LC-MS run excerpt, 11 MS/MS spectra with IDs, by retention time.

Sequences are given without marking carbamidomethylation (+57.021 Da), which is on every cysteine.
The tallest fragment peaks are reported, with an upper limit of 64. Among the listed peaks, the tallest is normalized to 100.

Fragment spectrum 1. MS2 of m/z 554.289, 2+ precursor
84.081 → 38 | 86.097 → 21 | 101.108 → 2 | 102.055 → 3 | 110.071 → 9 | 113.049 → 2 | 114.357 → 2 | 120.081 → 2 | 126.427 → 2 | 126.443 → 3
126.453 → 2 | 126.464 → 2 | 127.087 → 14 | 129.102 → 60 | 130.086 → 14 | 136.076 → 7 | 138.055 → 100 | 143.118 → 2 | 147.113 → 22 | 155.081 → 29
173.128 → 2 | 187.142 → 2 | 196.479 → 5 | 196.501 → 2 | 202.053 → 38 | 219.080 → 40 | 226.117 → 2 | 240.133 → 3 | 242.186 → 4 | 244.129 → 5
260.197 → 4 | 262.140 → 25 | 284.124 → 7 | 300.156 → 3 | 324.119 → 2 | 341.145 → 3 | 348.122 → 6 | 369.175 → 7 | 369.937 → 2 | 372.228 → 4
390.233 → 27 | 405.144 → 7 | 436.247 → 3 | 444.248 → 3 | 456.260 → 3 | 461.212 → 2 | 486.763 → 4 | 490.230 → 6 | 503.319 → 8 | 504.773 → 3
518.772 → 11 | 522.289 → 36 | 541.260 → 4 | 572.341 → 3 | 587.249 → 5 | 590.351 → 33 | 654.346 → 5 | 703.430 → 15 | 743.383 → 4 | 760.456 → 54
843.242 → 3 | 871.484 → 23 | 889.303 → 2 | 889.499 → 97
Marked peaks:
* 147.113 = y1 +K
* 262.140 = y2 +D
* 390.233 = y3 +K
* 503.319 = y4 +I
* 590.351 = y5 +S
* 703.430 = y6 +L
* 760.456 = y7 +G
* 889.499 = y8 +E
* 518.772 = y9^2+ +M[+15.9949]
* 219.080 = b2 +AM[+15.9949]
* 348.122 = b3 +E
* 405.144 = b4 +G
* 129.102 = y1-18
* 130.086 = y1-17
* 244.129 = y2-18
* 372.228 = y3-18
* 572.341 = y5-18
* 871.484 = y8-18
* 436.247 = y8-18^2+
* 155.081 = b2-64
* 284.124 = b3-64
* 341.145 = b4-64
* 541.260 = b6-64
* 587.249 = b6-18
* 654.346 = b7-64
* 522.289 = p-64^2+
* 242.186 = internal-IK
* 300.156 = internal-EGL
* 444.248 = internal-SIKD
* 84.081 = Imm-K-17
* 86.097 = Imm-L/I
* 101.108 = Imm-K
* 102.055 = Imm-E
Potential peptides:
1) AM[+15.9949]EGLSIKDK [0.99]

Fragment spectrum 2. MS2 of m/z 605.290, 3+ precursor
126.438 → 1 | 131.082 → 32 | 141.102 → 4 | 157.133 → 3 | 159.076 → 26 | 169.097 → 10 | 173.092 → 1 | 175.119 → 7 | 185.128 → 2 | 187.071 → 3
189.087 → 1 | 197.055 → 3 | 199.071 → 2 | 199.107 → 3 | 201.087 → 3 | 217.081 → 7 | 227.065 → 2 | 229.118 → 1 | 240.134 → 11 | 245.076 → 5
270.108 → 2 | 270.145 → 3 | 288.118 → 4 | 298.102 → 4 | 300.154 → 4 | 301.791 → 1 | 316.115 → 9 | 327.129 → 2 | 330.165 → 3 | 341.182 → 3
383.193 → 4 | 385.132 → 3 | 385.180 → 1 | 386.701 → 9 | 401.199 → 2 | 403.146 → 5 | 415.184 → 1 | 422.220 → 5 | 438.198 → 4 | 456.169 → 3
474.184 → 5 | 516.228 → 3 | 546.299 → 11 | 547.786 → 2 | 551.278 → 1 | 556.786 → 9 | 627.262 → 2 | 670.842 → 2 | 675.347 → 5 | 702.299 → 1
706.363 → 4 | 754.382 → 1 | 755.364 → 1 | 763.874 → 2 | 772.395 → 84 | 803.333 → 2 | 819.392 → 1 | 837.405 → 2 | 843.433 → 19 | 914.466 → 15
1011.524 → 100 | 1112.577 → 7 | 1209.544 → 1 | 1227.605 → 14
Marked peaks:
* 175.119 = y1 +R
* 546.299 = y5
* 675.347 = y6 +E
* 772.395 = y7 +P
* 386.701 = y7^2+
* 843.433 = y8 +A
* 422.220 = y8^2+
* 914.466 = y9 +A
* 1011.524 = y10 +P
* 1112.577 = y11 +T
* 556.786 = y11^2+
* 1227.605 = y12 +D
* 670.842 = y13^2+ +L
* 706.363 = y14^2+ +A
* 763.874 = y15^2+ +D
* 159.076 = b2 +SA
* 288.118 = b3 +E
* 403.146 = b4 +D
* 474.184 = b5 +A
* 702.299 = b7 +LD
* 803.333 = b8 +T
* 754.382 = y7-18
* 755.364 = y7-17
* 547.786 = y11-18^2+
* 819.392 = y16-18^2+
* 270.108 = b3-18
* 385.132 = b4-18
* 456.169 = b5-18
* 131.082 = a2
* 141.102 = internal-PA-28
* 157.133 = internal-AL-28
* 169.097 = internal-PA
* 173.092 = internal-AE-28
* 185.128 = internal-AL
* 187.071 = internal-DA
* 189.087 = internal-DT-28
* 199.071 = internal-DT-18
* 199.107 = internal-TP
* 201.087 = internal-AE
* 217.081 = internal-DT
* 227.065 = internal-ED-18
* 229.118 = internal-LD
* 240.134 = internal-PAA
* 245.076 = internal-ED
* 270.145 = internal-TPA
* 298.102 = internal-AED-18
* 300.154 = internal-DAL
* 316.115 = internal-AED
* 330.165 = internal-LDT
* 341.182 = internal-TPAA
* 415.184 = internal-DALD
Potential peptides:
1) SAEDALDTPAAPEGAKDR [0.99]

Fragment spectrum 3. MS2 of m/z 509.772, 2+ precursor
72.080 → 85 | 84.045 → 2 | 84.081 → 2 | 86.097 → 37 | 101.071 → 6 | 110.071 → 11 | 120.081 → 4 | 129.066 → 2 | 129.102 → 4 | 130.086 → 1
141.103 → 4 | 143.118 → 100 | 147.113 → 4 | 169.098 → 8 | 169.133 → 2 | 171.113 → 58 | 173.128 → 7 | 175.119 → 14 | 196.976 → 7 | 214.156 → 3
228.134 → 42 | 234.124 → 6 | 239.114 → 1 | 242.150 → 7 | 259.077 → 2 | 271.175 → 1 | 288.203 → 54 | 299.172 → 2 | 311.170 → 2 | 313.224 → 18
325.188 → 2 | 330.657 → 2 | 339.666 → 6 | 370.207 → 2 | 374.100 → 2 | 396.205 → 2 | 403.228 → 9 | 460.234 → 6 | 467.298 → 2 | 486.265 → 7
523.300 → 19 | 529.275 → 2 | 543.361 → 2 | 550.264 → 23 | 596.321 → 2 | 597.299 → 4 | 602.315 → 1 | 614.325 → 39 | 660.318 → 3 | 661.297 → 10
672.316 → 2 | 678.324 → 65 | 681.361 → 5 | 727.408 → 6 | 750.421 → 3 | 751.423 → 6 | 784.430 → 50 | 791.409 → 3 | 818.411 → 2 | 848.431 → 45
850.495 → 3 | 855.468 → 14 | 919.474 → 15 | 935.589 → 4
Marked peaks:
* 175.119 = y1 +R
* 288.203 = y2 +L
* 403.228 = y3 +D
* 550.264 = y4 +M[+15.9949]
* 678.324 = y5 +Q
* 339.666 = y5^2+
* 791.409 = y6 +I
* 396.205 = y6^2+
* 848.431 = y7 +G
* 919.474 = y8 +A
* 460.234 = y8^2+
* 171.113 = b2 +VA
* 228.134 = b3 +G
* 271.175 = y2-17
* 486.265 = y4-64
* 614.325 = y5-64
* 660.318 = y5-18
* 661.297 = y5-17
* 330.657 = y5-18^2+
* 727.408 = y6-64
* 784.430 = y7-64
* 855.468 = y8-64
* 143.118 = a2
* 129.066 = internal-AG
* 214.156 = internal-IQ-28
* 242.150 = internal-IQ
* 299.172 = internal-GIQ
* 370.207 = internal-AGIQ
* 72.080 = Imm-V
* 84.045 = Imm-Q-17
* 86.097 = Imm-L/I
* 101.071 = Imm-Q
Potential peptides:
1) VAGIQM[+15.9949]DLR [0.99]

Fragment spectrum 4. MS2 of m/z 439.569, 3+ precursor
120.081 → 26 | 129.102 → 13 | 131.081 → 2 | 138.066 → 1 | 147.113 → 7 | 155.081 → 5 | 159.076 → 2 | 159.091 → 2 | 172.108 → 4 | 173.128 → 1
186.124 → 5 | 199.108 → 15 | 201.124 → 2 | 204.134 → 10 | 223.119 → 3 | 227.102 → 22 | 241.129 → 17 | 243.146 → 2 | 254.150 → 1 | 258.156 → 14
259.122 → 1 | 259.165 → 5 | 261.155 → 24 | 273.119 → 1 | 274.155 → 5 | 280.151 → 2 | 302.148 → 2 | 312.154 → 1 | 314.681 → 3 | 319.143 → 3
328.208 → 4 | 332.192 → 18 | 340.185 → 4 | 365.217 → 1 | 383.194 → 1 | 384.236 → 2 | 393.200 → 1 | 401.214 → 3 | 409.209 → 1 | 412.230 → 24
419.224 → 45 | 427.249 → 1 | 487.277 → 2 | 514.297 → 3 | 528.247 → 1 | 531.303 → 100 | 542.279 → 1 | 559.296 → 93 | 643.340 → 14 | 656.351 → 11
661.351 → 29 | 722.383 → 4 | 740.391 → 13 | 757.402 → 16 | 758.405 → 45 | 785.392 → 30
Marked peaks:
* 147.113 = y1 +K
* 204.134 = y2 +G
* 261.155 = y3 +G
* 131.081 = y3^2+
* 332.192 = y4 +A
* 419.224 = y5 +S
* 661.351 = y7 +EL
* 758.405 = y8 +P
* 258.156 = b2 +TR
* 412.230 = b4 +PG
* 559.296 = b5 +F
* 280.151 = b5^2+
* 656.351 = b6 +P
* 785.392 = b7 +E
* 393.200 = b7^2+
* 129.102 = y1-18
* 186.124 = y2-18
* 243.146 = y3-18
* 401.214 = y5-18
* 514.297 = y6-18
* 643.340 = y7-18
* 740.391 = y8-18
* 241.129 = b2-17
* 384.236 = a4
* 531.303 = a5
* 757.402 = a7
* 155.081 = internal-PG
* 159.076 = internal-SA
* 173.128 = internal-LS-28
* 199.108 = internal-PE-28
* 201.124 = internal-LS
* 227.102 = internal-PE
* 273.119 = internal-SAGG
* 302.148 = internal-PGF
* 340.185 = internal-PEL
* 528.247 = internal-PGFPE
* 120.081 = Imm-F
Potential peptides:
1) TRPGFPELSAGGK [0.99]

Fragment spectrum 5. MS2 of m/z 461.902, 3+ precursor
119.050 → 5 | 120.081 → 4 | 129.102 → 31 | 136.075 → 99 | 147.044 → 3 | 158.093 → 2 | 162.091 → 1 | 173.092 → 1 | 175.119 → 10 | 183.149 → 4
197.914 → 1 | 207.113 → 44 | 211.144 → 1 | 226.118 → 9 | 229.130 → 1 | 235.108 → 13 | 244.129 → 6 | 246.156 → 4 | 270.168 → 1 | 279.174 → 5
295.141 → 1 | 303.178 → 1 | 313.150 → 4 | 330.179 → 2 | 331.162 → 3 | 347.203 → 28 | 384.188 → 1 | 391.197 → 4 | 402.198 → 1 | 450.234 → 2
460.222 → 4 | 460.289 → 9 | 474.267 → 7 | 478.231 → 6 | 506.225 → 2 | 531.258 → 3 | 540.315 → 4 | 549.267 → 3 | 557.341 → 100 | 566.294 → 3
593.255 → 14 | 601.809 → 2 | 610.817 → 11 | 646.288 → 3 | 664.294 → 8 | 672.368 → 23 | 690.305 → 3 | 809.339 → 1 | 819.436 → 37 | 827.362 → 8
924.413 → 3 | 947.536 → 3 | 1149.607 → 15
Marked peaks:
* 175.119 = y1 +R
* 246.156 = y2 +A
* 347.203 = y3 +T
* 460.289 = y4 +I
* 557.341 = y5 +P
* 279.174 = y5^2+
* 672.368 = y6 +D
* 819.436 = y7 +F
* 947.536 = y8 +K
* 474.267 = y8^2+
* 610.817 = y11^2+ +ASD
* 235.108 = b2 +YA
* 827.362 = b7
* 924.413 = b8 +P
* 158.093 = y1-17
* 229.130 = y2-17
* 330.179 = y3-17
* 540.315 = y5-17
* 270.168 = y5-18^2+
* 566.294 = y10-18^2+
* 601.809 = y11-18^2+
* 809.339 = b7-18
* 207.113 = a2
* 173.092 = internal-TA
* 183.149 = internal-PI-28
* 211.144 = internal-PI
* 244.129 = internal-DK
* 313.150 = internal-SDK-18
* 331.162 = internal-SDK
* 391.197 = internal-DKF
* 402.198 = internal-ASDK
* 478.231 = internal-SDKF
* 506.225 = internal-DKFD
* 120.081 = Imm-F
* 136.075 = Imm-Y
Potential peptides:
1) YASDKFDPITAR [0.99]

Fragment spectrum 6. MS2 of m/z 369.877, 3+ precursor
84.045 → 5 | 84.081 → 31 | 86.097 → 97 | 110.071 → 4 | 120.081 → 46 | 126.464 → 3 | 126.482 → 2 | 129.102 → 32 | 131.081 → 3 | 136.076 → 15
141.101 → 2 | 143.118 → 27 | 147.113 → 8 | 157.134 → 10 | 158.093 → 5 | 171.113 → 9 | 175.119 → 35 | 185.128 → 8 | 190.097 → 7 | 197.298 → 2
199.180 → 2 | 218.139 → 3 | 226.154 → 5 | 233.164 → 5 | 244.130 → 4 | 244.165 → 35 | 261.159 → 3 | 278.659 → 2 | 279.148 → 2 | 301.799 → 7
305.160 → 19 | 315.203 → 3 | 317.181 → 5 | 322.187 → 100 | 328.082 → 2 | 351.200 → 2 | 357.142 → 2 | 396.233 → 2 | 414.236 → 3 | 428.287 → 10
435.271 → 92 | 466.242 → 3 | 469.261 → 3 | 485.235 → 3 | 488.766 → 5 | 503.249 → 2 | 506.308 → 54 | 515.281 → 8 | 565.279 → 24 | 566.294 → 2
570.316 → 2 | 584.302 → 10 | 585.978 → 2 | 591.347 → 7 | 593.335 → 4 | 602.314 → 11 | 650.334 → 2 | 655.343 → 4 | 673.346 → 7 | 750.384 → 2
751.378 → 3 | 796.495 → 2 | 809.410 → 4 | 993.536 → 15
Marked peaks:
* 175.119 = y1 +R
* 322.187 = y2 +F
* 435.271 = y3 +L
* 218.139 = y3^2+
* 506.308 = y4 +A
* 593.335 = y5 +S
* 809.410 = y7 +DT
* 469.261 = y8^2+ +K
* 171.113 = b2 +GL
* 414.236 = b4 +KD
* 515.281 = b5 +T
* 602.314 = b6 +S
* 673.346 = b7 +A
* 158.093 = y1-17
* 305.160 = y2-17
* 141.101 = b3-18^2+
* 584.302 = b6-18
* 655.343 = b7-18
* 143.118 = a2
* 157.134 = internal-AL-28
* 185.128 = internal-AL
* 233.164 = internal-LF-28
* 244.130 = internal-KD
* 261.159 = internal-LF
* 84.081 = Imm-K-17
* 86.097 = Imm-L/I
* 120.081 = Imm-F
Potential peptides:
1) GLKDTSALFR [0.99]

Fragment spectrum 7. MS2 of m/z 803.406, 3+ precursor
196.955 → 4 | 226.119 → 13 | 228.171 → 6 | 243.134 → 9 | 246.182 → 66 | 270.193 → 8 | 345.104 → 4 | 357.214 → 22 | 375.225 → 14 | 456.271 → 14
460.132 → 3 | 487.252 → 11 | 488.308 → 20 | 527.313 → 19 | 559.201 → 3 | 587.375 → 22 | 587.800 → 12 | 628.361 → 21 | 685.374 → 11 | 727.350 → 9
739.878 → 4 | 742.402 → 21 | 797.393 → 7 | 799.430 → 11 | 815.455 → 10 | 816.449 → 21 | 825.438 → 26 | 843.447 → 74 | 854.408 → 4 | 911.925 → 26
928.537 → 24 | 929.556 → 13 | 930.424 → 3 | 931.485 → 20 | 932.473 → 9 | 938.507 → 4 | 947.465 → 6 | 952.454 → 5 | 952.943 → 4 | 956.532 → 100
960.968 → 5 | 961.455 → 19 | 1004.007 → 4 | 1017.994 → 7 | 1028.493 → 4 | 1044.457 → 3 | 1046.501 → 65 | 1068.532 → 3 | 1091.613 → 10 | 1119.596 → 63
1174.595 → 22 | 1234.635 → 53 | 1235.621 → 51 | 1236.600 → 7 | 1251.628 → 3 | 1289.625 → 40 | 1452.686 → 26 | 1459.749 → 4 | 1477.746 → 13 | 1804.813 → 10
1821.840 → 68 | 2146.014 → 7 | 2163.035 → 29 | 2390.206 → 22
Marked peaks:
* 246.182 = y2 +VK
* 375.225 = y3 +E
* 488.308 = y4 +L
* 587.375 = y5 +V
* 816.449 = y7 +ND
* 931.485 = y8 +D
* 1046.501 = y9 +D
* 1174.595 = y10 +K
* 587.800 = y10^2+
* 1289.625 = y11 +D
* 1452.686 = y12 +Y
* 270.193 = b2 +RI
* 456.271 = b3 +W
* 527.313 = b4 +A
* 628.361 = b5 +T
* 685.374 = b6 +G
* 742.402 = b7 +G
* 843.447 = b8 +T
* 956.532 = b9 +L
* 1119.596 = b10 +Y
* 1234.635 = b11 +D
* 1477.746 = b13 +KD
* 1821.840 = b16 +DND
* 960.968 = b17^2+ +V
* 2163.035 = b19 +LE
* 228.171 = y2-18
* 357.214 = y3-18
* 799.430 = y7-17
* 1028.493 = y9-18
* 825.438 = b8-18
* 938.507 = b9-18
* 1459.749 = b13-18
* 1804.813 = b16-17
* 952.454 = b17-17^2+
* 2146.014 = b19-17
* 815.455 = a8
* 928.537 = a9
* 797.393 = p-18^3+
* 243.134 = internal-LE
* 345.104 = internal-DDN
* 460.132 = internal-DDND
Potential peptides:
1) RIWATGGTLYDKDDNDVLEVK [0.99]

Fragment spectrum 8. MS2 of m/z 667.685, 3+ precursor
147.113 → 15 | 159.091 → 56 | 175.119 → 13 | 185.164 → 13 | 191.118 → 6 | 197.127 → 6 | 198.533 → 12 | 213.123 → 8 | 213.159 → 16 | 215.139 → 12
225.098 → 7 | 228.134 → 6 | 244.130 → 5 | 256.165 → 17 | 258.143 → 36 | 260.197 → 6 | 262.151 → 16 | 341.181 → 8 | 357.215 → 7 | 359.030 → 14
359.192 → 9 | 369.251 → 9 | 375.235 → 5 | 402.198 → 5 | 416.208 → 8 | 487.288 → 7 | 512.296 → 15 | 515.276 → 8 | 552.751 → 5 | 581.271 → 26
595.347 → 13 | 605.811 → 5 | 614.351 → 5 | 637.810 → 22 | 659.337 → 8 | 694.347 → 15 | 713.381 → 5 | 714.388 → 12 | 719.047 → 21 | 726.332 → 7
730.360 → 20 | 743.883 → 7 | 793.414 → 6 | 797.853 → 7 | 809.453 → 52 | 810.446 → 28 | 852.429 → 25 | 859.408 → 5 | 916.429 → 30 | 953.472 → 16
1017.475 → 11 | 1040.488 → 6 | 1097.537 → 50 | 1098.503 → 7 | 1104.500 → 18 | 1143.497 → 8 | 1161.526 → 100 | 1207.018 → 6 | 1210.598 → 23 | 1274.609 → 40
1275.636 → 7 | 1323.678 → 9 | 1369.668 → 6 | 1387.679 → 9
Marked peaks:
* 175.119 = y1 +R
* 262.151 = y2 +S
* 375.235 = y3 +L
* 512.296 = y4 +H
* 659.337 = y5 +M[+15.9949]
* 730.360 = y6 +A
* 859.408 = y7 +E
* 916.429 = y8 +G
* 1017.475 = y9 +T
* 1104.500 = y10 +S
* 552.751 = y10^2+
* 1161.526 = y11 +G
* 581.271 = y11^2+
* 1274.609 = y12 +L
* 637.810 = y12^2+
* 1387.679 = y13 +L
* 694.347 = y13^2+
* 743.883 = y14^2+ +V
* 793.414 = y15^2+ +V
* 258.143 = b3 +SGI
* 359.192 = b4 +T
* 416.208 = b5 +G
* 515.276 = b6 +V
* 614.351 = b7 +V
* 852.429 = y8-64
* 953.472 = y9-64
* 605.811 = y12-64^2+
* 1369.668 = y13-18
* 341.181 = b4-18
* 487.288 = a6
* 185.164 = internal-VL-28
* 197.127 = internal-IT-18
* 213.159 = internal-VL
* 215.139 = internal-IT
* 256.165 = internal-GVV
* 357.215 = internal-TGVV
* 369.251 = internal-GVVL
Potential peptides:
1) SGITGVVLLGSTGEAM[+15.9949]HLSR [0.99]

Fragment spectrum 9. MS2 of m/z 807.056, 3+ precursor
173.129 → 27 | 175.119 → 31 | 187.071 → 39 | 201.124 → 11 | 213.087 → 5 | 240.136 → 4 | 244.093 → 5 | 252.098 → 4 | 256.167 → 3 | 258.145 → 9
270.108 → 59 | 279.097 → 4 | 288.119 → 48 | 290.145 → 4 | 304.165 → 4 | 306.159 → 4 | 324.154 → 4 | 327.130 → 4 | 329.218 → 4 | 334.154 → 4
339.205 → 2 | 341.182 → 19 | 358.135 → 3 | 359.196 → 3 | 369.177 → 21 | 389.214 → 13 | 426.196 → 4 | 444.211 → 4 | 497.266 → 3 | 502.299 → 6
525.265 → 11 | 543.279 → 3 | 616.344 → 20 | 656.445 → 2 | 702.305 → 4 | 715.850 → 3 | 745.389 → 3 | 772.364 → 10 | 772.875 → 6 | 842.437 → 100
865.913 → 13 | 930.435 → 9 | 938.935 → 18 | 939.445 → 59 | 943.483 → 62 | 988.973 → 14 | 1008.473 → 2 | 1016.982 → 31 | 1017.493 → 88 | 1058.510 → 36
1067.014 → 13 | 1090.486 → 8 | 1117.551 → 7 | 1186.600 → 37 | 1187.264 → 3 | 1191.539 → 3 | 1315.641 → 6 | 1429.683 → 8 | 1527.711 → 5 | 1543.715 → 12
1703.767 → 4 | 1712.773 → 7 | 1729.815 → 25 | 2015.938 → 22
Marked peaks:
* 175.119 = y1 +R
* 290.145 = y2 +D
* 389.214 = y3 +V
* 502.299 = y4 +I
* 616.344 = y5 +N
* 745.389 = y6 +E
* 842.437 = y7 +P
* 943.483 = y8 +T
* 1058.510 = y9 +D
* 1186.600 = y10 +K
* 1315.641 = y11 +E
* 1429.683 = y12 +N
* 1543.715 = y13 +N
* 772.364 = y13^2+
* 1729.815 = y14 +W
* 938.935 = y15^2+ +F
* 1016.982 = y17^2+ +GV
* 187.071 = b2 +GE
* 288.119 = b3 +T
* 444.211 = b5 +VG
* 543.279 = b6 +V
* 1712.773 = y14-17
* 930.435 = y15-17^2+
* 2015.938 = y17-17
* 1008.473 = y17-17^2+
* 270.108 = b3-18
* 369.177 = b4-18
* 426.196 = b5-18
* 525.265 = b6-18
* 173.129 = internal-TV-28
* 201.124 = internal-TV
* 240.136 = internal-EK-18
* 244.093 = internal-NE
* 256.167 = internal-VGV
* 258.145 = internal-EK
* 304.165 = internal-GVF
* 306.159 = internal-FW-28
* 334.154 = internal-FW
* 358.135 = internal-NNE
Potential peptides:
1) GETVGVFWNNEKDTPENIVDR [0.99]

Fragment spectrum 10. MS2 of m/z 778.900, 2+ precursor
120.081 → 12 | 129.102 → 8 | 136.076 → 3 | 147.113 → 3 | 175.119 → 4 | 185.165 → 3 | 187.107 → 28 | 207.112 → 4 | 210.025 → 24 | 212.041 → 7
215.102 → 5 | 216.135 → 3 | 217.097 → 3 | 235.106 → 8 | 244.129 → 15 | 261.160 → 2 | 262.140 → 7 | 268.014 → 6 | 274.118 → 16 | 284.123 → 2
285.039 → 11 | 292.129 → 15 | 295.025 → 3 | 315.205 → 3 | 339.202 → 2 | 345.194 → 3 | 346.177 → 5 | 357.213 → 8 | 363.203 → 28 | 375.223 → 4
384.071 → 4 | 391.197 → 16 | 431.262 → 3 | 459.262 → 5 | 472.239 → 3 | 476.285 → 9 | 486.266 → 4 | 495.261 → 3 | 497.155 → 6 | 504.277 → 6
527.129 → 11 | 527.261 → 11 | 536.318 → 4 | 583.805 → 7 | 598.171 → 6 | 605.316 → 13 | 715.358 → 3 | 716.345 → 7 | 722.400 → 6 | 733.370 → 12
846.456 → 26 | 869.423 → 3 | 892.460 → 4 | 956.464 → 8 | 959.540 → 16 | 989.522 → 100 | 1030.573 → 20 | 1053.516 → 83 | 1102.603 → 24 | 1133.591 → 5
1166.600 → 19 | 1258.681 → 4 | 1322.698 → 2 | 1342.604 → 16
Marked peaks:
* 175.119 = y1 +R
* 536.318 = y4 +YVV
* 722.400 = y5 +W
* 869.423 = y6 +M[+15.9949]
* 956.464 = y7 +S
* 1053.516 = y8 +P
* 527.261 = y8^2+
* 1166.600 = y9 +L
* 583.805 = y9^2+
* 1322.698 = y11 +GV
* 235.106 = b2 +FS
* 292.129 = b3 +G
* 391.197 = b4 +V
* 504.277 = b5 +L
* 892.460 = y7-64
* 989.522 = y8-64
* 495.261 = y8-64^2+
* 1102.603 = y9-64
* 217.097 = b2-18
* 274.118 = b3-18
* 486.266 = b5-18
* 207.112 = a2
* 363.203 = a4
* 476.285 = a5
* 244.129 = internal-SGV
* 357.213 = internal-SGVL
* 120.081 = Imm-F
* 136.076 = Imm-Y
Potential peptides:
1) FSGVLPSM[+15.9949]WYVVR [0.99]

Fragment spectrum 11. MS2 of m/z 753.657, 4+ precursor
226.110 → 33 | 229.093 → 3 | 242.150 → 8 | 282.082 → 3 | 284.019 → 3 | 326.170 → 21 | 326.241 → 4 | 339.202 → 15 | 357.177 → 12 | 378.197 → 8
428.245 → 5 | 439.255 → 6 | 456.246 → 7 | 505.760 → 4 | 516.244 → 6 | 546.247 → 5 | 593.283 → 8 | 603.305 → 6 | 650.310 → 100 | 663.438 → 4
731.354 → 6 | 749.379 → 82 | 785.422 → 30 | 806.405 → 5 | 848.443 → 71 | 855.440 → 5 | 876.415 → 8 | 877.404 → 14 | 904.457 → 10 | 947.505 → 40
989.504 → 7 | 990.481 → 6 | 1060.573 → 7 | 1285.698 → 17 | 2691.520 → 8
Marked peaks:
* 378.197 = y4
* 593.283 = y6 +SQ
* 650.310 = y7 +G
* 749.379 = y8 +V
* 848.443 = y9 +V
* 947.505 = y10 +V
* 1285.698 = y13 +PQI
* 242.150 = b2 +LQ
* 357.177 = b3 +D
* 456.246 = b4 +V
* 603.305 = b5 +F
* 1060.573 = b10
* 731.354 = y8-18
* 229.093 = internal-NN
* 326.170 = internal-PID
* 339.202 = internal-LPQ
* 439.255 = internal-PIDL
Potential peptides:
1) LQDVFTTVGVNNPIDLPQIVVVGSQSSGK [0.90]

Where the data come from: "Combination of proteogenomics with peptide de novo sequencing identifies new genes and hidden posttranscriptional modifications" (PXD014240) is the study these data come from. Origin (species): Sordaria macrospora. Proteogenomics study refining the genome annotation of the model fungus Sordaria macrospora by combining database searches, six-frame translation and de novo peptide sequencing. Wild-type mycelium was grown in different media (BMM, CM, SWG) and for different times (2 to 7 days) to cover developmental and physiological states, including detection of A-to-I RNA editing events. Recorded for this sample: strain: R19027 (wild type); genotype: wild type; genome: PRJNA391581; material: mycelium; time: 7 days; medium: BMM liquid medium; method: trypsin digestion, pH 8. Peptides were generated by digestion with trypsin.